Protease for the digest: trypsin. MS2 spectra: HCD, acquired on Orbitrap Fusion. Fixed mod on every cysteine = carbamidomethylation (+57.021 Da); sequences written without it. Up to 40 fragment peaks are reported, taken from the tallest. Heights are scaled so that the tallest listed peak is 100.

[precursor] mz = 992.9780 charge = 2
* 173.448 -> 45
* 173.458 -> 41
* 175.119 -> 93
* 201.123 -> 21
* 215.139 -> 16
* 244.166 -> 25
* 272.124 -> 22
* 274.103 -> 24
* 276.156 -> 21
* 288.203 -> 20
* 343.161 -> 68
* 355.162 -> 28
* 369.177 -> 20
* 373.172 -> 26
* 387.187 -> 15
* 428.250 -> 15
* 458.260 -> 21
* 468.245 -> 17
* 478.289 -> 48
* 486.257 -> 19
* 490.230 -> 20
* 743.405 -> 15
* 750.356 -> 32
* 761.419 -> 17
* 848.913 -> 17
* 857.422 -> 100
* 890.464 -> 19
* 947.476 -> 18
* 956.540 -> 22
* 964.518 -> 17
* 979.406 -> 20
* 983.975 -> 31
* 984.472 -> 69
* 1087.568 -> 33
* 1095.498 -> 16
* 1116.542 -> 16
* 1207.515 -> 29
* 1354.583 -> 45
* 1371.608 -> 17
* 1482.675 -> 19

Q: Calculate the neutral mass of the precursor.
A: 1983.941 Da, which is the difference m/z − 1.00728 multiplied by 2.

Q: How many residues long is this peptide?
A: 16 residues in total.

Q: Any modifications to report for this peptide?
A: Negative.

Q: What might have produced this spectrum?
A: VGDTLKFEVNCEDFRR (secure)

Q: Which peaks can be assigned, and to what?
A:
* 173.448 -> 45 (?)
* 173.458 -> 41 (?)
* 175.119 -> 93 (y1)
* 201.123 -> 21 (?)
* 215.139 -> 16 (internal TL)
* 244.166 -> 25 (?)
* 272.124 -> 22 (b3)
* 274.103 -> 24 (internal GDT)
* 276.156 -> 21 (?)
* 288.203 -> 20 (?)
* 343.161 -> 68 (internal EVN)
* 355.162 -> 28 (b4-H2O)
* 369.177 -> 20 (?)
* 373.172 -> 26 (b4)
* 387.187 -> 15 (internal GDTL)
* 428.250 -> 15 (?)
* 458.260 -> 21 (a5)
* 468.245 -> 17 (b5-H2O)
* 478.289 -> 48 (y3)
* 486.257 -> 19 (b5)
* 490.230 -> 20 (internal FEVN)
* 743.405 -> 15 (b7-H2O)
* 750.356 -> 32 (y11^2+)
* 761.419 -> 17 (b7)
* 848.913 -> 17 (y13-NH3^2+)
* 857.422 -> 100 (y13^2+)
* 890.464 -> 19 (b8)
* 947.476 -> 18 (?)
* 956.540 -> 22 (?)
* 964.518 -> 17 (?)
* 979.406 -> 20 (y7-NH3)
* 983.975 -> 31 (p-H2O^2+)
* 984.472 -> 69 (p-NH3^2+)
* 1087.568 -> 33 (?)
* 1095.498 -> 16 (y8)
* 1116.542 -> 16 (?)
* 1207.515 -> 29 (y9-NH3)
* 1354.583 -> 45 (y10-NH3)
* 1371.608 -> 17 (y10)
* 1482.675 -> 19 (y11-NH3)